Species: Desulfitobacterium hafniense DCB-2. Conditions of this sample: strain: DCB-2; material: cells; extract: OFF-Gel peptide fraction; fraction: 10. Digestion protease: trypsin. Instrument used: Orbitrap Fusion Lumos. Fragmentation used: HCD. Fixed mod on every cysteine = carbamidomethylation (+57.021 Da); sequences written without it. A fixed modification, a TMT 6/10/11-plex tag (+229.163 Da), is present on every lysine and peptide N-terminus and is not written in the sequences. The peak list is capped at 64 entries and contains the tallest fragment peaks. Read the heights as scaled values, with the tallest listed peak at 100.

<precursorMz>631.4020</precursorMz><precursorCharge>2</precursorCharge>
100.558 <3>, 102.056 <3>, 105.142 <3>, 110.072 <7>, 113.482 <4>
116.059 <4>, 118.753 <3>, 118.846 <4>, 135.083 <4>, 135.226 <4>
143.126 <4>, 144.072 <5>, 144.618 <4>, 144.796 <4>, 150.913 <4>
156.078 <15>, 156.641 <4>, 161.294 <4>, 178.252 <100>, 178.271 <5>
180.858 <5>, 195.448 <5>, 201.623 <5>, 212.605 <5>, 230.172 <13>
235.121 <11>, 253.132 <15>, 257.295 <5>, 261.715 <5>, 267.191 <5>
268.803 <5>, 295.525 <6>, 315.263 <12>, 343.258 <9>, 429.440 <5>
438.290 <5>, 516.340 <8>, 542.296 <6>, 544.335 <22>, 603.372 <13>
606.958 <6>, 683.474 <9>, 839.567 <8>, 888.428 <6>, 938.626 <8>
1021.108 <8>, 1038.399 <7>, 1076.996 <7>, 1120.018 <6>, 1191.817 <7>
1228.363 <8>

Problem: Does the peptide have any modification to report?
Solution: Modifications to report: none.

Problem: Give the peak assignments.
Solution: 156.078: y1 +H; 253.132: y2 +P; 343.258: b1 +L; 683.474: b4 +LQV; 839.567: b6 +GV; 938.626: b7 +V; 235.121: y2-18; 315.263: a1; 110.072: imm(H); 230.172: intact tag

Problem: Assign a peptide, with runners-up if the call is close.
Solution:
1. LLQVGVVAPH | high, 99%

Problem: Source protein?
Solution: Beta-galactosidase/beta-glucuronidase-like protein (Dhaf_4077, B8FT70), residues 587 to 596.

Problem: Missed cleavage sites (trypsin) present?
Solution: None were missed.